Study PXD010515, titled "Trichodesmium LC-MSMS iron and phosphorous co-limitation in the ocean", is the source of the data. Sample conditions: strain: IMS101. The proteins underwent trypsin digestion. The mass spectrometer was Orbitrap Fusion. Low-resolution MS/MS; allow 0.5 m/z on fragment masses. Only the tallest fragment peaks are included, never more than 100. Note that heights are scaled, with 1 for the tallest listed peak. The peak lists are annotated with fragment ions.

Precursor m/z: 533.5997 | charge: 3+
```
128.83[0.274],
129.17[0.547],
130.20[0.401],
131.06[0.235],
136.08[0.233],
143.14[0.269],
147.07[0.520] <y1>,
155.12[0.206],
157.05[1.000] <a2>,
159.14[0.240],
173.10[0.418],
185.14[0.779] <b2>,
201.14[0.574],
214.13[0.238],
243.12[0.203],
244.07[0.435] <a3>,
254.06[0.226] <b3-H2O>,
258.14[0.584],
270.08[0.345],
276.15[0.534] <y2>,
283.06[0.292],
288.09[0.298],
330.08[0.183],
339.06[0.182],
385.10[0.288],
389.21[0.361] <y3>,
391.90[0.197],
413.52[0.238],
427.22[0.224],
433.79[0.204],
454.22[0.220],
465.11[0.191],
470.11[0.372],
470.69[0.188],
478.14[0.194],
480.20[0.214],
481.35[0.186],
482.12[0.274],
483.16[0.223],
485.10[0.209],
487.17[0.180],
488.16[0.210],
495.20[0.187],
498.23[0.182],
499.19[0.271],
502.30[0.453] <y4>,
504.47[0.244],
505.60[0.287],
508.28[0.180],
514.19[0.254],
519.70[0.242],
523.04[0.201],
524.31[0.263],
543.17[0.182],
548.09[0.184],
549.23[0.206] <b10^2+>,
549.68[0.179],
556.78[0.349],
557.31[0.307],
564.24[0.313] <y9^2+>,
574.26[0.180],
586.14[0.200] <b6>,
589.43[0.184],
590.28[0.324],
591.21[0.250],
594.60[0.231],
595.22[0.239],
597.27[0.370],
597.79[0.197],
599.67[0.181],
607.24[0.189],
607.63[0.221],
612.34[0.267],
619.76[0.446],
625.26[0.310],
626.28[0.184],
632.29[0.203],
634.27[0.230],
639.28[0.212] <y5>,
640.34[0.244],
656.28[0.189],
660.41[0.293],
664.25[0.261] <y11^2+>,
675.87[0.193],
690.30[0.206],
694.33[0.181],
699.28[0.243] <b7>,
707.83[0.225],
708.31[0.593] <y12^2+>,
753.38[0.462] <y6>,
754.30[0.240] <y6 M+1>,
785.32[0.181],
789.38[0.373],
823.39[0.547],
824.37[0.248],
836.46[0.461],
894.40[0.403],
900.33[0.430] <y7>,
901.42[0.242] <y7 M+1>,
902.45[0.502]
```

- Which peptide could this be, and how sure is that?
  1. SPSAENIM(ox)NHIIEK: firm

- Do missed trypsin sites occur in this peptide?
  No, none.